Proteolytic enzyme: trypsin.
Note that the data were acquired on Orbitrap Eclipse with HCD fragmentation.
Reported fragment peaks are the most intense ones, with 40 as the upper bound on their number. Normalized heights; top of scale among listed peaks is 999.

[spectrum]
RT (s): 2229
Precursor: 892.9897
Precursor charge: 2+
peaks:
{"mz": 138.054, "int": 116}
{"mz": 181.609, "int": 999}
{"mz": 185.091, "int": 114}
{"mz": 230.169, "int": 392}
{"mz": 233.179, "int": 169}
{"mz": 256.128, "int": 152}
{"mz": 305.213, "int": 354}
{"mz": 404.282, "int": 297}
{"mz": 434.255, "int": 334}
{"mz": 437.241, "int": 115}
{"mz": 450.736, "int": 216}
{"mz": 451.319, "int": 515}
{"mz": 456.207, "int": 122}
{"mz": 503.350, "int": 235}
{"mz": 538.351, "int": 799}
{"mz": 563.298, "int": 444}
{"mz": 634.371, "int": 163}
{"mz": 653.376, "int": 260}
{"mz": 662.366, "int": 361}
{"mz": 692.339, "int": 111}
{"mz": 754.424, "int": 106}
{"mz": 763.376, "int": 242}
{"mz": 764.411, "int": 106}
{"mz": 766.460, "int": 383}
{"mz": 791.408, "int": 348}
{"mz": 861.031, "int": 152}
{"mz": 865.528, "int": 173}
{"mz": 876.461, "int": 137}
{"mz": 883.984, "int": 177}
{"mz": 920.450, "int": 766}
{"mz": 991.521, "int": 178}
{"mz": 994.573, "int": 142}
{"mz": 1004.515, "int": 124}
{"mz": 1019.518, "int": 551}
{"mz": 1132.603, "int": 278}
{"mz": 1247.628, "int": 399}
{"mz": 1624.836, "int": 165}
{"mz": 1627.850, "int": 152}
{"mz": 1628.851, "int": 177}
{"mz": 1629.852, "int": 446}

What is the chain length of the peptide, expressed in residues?
It contains 10 residues.

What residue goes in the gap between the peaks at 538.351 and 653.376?
Gap of 115.025 observed, consistent with residue mass 115.027 for aspartate (D).

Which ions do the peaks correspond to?
tag ion	305.213
b1	434.255
y1	451.319
y2	538.351
b2	563.298
a3	634.371
y3	653.376
b3	662.366
y4	766.460
b4	791.408
y5	865.528
parent-H2O 2+	883.984
b5	920.450
a6	991.521
y6	994.573
b6	1019.518
b7	1132.603
b8	1247.628

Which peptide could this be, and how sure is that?
(+304.21)-EEVEEVLDSK(+304.21)
Probability: 99%

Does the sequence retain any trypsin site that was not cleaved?
No, none.

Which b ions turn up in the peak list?
b1, b2, b3, b4, b5, b6, b7 and b8.

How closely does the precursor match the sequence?
The m/z calculates to 892.9923, so the error is -2.9 ppm.